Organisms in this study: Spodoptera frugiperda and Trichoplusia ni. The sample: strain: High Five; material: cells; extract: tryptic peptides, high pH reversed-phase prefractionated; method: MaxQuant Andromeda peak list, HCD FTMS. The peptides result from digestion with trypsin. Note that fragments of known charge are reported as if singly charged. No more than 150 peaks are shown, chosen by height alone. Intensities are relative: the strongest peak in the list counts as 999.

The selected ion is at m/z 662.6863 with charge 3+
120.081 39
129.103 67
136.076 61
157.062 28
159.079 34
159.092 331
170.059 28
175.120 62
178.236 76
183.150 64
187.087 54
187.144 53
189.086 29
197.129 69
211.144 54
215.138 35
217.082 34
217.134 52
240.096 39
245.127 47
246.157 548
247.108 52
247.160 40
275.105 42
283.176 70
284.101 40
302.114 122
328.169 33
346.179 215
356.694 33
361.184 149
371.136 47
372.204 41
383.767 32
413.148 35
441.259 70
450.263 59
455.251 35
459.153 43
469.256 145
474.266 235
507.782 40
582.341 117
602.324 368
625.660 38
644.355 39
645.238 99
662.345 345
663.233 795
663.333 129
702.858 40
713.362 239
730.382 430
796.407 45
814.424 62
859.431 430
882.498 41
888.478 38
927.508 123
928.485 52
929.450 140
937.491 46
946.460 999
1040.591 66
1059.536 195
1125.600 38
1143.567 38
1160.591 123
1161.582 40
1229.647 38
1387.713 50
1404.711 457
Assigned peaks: 175.120 y1 +R; 246.157 y2 +A; 361.184 y3 +D; 474.266 y4 +L; 602.324 y5 +Q; 730.382 y6 +Q; 859.431 y7 +E; 946.460 y8 +S; 1059.536 y9 +L; 1160.591 y10 +T; 1404.711 y12 +PF; 702.858 y12²⁺; 211.144 b2 +LP; 582.341 b5 +GKW; 927.508 b8 +PFT; 1040.591 b9 +L; 713.362 y6-NH3; 356.694 y6-H2O²⁺; 1143.567 y10-NH3; 455.251 b8-H2O²⁺; 183.150 a2; 187.144 internal TL-CO; 189.086 internal SE-CO; 197.129 internal TL-H2O; 215.138 internal TL; 217.082 internal SE; 217.134 internal PF-CO; 245.127 internal PF; 283.176 internal PGK; 372.204 internal GKW; 469.256 internal PGKW; 120.081 immonium F; 159.092 immonium W; 247.160 y2 isotope
Proposed sequence: LPGKWPFTLSEQQLDAR
Confidence: confident
Mods: none
Theoretical neutral mass: 1985.0371 Da
Species: Trichoplusia ni
Measured neutral mass: 1985.037 Da
Residues the ladder does not order: L1-P2, G3-W5, P6-F7